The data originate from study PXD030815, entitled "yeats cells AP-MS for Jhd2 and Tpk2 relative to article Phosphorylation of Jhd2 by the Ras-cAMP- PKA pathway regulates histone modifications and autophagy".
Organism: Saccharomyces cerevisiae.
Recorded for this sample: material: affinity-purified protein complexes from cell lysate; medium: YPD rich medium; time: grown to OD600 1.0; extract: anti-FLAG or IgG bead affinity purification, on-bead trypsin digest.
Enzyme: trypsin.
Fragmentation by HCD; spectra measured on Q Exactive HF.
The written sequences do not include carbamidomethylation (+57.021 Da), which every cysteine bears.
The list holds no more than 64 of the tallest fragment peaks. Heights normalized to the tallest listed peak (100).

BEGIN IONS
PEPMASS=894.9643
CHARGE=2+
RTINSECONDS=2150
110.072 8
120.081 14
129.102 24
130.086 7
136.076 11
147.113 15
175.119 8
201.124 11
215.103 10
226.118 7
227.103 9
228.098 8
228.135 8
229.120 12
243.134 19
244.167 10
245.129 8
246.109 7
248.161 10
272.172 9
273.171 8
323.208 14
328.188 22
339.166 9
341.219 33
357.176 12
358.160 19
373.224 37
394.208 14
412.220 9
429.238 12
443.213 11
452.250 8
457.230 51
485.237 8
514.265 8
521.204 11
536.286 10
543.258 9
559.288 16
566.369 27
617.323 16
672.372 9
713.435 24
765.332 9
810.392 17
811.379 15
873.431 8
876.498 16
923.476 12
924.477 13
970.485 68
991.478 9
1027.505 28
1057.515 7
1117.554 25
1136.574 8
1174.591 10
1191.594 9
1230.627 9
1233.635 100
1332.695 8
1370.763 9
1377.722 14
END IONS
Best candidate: VDIEVPMEYPFKPPK
Probability correct: 98%
Also possible: n/a
Molecular formula: C85H129N17O23S
Calculated mass: 1787.9168 Da
Cleavages seen: 10 of 14
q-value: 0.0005
Measured neutral mass: 1787.914 Da
Cleavage: one end was not made by the enzyme
Stretches of unproven order: V1-D2, M7-E8, P10-K12
Fragment ions:
Imm-F	120.08
y1-H2O	129.10
y1-NH3	130.09
Imm-Y	136.08
y1	147.11
b2	215.10
y2	244.17
y3-H2O	323.21
b3	328.19
y3	341.22
DIE internal	358.16
PFK internal	373.22
b4	457.23
PMEY internal	521.20
YPFK internal	536.29
y10^2+	617.32
y6	713.44
PMEYPF internal	765.33
y7	876.50
y9	1136.57
y10	1233.64
y11	1332.70